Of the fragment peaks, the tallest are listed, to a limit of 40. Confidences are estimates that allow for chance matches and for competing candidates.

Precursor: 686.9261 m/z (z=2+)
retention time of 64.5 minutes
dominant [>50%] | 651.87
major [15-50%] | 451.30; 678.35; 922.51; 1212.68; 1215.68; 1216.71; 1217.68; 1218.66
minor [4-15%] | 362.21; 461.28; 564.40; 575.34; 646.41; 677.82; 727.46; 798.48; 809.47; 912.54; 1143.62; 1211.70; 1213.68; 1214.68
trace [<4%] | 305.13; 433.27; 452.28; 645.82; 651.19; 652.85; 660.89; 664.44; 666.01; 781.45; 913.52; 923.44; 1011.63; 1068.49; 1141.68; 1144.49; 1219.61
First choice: [+304.2071]-GVNAYLK[+304.2071]
Match probability: 0.99
Mods: a TMTpro tag on the N-terminus and a TMTpro tag on K7 | Elemental formula: C51[13C]14H107N11[15N]4O16 | Intensity explained: 30% | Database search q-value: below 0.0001 | Protein match: Penicillin amidase (KY5_3385c, A0A291QA90) | Protein positions: 160-166 | Organism: Streptomyces formicae
Peaks accounted for: 362.21: b1 | 451.30: y1 | 452.28: y1 isotope | 461.28: b2 | 564.40: y2 | 575.34: b3 | 646.41: b4 | 677.82: precursor-H2O²⁺ | 727.46: y3 | 798.48: y4 | 809.47: b5 | 912.54: y5 | 913.52: y5 isotope | 922.51: b6 | 923.44: b6 isotope | 1011.63: y6

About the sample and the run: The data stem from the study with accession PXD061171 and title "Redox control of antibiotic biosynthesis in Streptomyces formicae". In terms of species, the sample is from Streptomyces formicae. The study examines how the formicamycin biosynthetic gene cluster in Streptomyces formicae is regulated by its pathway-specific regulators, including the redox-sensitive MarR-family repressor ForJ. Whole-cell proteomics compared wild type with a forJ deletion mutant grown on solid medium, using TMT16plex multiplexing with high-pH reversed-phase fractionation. Experimental condition: material: whole-cell biomass; medium: SFM agar; time: 5 days growth. Proteins were digested with trypsin. Spectra were acquired by CID fragmentation; the instrument was Orbitrap Eclipse. Fragment m/z values are accurate only to about 0.5.